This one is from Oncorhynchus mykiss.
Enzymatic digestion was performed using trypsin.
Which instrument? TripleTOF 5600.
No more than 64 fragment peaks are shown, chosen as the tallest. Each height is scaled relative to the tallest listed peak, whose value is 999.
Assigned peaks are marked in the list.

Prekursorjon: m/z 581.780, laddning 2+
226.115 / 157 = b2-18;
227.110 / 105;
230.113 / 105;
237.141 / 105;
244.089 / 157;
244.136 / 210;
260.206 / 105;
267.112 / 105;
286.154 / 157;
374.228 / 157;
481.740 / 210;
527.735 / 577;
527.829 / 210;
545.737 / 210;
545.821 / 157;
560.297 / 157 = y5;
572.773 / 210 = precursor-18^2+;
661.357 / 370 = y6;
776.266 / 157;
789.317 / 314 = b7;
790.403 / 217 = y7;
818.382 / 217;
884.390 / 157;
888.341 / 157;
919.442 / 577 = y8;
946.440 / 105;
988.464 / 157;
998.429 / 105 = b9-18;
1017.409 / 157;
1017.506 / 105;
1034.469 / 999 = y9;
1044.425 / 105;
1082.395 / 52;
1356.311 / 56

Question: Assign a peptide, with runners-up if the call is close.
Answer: KDEETGENIK
Assignment confidence: near certain, 99%

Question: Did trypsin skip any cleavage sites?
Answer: 1; cleavage was missed after K1.

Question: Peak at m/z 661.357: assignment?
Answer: The peak at m/z 661.357 is the ion y6, which here means the last 6 residues (TGENIK), charge 1+.

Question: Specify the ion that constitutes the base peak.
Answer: The ion y9 gives the peak at m/z 1034.469; it corresponds to the last 9 residues (DEETGENIK), charge 1+.

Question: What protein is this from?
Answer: Stress-70 protein, mitochondrial (LOC110504772, A0A8C7QE12), residues 630 to 639; it is shared, with other genes numbering 1.